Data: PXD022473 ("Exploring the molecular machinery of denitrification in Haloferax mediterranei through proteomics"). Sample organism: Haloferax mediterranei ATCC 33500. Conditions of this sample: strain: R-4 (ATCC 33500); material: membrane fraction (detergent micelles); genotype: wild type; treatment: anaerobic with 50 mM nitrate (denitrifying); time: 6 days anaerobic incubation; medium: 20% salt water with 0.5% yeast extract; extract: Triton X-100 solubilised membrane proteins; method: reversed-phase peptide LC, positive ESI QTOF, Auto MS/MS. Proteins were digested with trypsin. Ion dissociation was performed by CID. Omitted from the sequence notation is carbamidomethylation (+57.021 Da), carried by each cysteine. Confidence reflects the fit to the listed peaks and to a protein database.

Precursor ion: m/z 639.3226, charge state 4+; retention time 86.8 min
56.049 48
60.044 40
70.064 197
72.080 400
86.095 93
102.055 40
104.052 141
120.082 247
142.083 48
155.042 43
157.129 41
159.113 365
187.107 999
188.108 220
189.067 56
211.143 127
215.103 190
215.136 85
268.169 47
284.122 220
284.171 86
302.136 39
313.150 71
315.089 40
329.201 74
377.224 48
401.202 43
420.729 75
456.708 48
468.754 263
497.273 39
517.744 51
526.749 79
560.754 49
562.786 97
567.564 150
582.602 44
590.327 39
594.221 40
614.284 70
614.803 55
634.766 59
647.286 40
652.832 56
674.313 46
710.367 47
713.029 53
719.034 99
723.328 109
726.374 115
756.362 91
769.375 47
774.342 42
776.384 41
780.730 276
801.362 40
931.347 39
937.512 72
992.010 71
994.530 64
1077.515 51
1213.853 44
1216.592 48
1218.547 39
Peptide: DVSVGNPLREDTFMGPLIEAEHK (0.90)
PTMs: none; Formula: C111H176N30O37S; Calculated mass: 2553.2533 Da; Error: +3.1 ppm; From protein: Aldehyde dehydrogenase (putA, I3R3V2); Position in protein: 310-332; Taxon: Haloferax mediterranei; Residues the ladder does not order: D1-V2, G5-N6, P7-F13, P16-L17, I18-E21, H22-K23
Peak labels:
56.049 48 ?
60.044 40 imm. S
70.064 197 imm. P
72.080 400 imm. V
86.095 93 imm. L/I
102.055 40 imm. E
104.052 141 imm. M
120.082 247 imm. F
142.083 48 ?
155.042 43 ?
157.129 41 ?
159.113 365 ?
187.107 999 a2
188.108 220 a2 isotope
189.067 56 ?
211.143 127 PL internal
215.103 190 b2
215.136 85 ?
268.169 47 ?
284.122 220 b3-H2O
284.171 86 y2
302.136 39 b3
313.150 71 ?
315.089 40 ?
329.201 74 ?
377.224 48 ?
401.202 43 b4
420.729 75 ?
456.708 48 ?
468.754 263 y8++
497.273 39 y9++
517.744 51 ?
526.749 79 ?
560.754 49 ?
562.786 97 y10++
567.564 150 ?
582.602 44 ?
590.327 39 ?
594.221 40 ?
614.284 70 ?
614.803 55 ?
634.766 59 ?
647.286 40 ?
652.832 56 ?
674.313 46 ?
710.367 47 ?
713.029 53 ?
719.034 99 ?
723.328 109 ?
726.374 115 y6
756.362 91 ?
769.375 47 ?
774.342 42 ?
776.384 41 ?
780.730 276 y21+++
801.362 40 b15-NH3++
931.347 39 ?
937.512 72 ?
992.010 71 y17++
994.530 64 ?
1077.515 51 y19++
1213.853 44 ?
1216.592 48 ?
1218.547 39 ?